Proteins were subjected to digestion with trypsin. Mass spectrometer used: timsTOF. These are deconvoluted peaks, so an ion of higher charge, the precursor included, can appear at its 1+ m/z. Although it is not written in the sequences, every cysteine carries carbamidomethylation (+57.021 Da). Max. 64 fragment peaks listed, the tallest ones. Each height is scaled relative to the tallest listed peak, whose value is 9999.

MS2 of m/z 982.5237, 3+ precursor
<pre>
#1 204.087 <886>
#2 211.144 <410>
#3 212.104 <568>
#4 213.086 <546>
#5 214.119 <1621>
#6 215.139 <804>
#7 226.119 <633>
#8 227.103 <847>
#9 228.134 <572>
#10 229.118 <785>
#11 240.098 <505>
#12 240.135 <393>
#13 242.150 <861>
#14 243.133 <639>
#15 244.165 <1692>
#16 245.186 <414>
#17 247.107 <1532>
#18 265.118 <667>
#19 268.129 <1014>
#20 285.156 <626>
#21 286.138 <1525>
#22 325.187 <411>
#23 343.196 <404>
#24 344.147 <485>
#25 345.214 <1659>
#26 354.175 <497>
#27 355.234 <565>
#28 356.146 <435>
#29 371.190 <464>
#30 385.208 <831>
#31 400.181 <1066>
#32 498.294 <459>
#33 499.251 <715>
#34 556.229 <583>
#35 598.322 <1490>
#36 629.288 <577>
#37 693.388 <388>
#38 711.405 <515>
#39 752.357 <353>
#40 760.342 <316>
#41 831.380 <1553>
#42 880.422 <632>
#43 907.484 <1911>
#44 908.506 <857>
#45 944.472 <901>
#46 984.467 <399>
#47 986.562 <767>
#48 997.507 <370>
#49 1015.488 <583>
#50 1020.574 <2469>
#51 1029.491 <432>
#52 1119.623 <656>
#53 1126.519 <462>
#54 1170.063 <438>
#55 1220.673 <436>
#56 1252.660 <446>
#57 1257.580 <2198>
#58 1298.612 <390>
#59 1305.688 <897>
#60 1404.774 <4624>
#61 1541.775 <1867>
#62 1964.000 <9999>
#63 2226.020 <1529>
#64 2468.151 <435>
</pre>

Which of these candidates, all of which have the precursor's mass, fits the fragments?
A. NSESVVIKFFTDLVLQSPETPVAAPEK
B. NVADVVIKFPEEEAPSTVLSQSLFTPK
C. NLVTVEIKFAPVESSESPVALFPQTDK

B

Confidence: 0.99
Fragment assignments:
y2+ 244.165
y3+ 345.214
y8+ 907.484
y9+ 1020.574
y10+ 1119.623
y11+ 1220.673
y13+ 1404.774
b2+ 214.119
b3+ 285.156
b4+ 400.181
b5+ 499.251
b6+ 598.322
b7+ 711.405
b9+ 986.562
b14+ 1541.775
b3-NH3+ 268.129
b7-H2O+ 693.388
int. VAD 286.138
int. PEE 356.146
int. VADV 385.208
int. PSTVL 498.294
int. PEEEA 556.229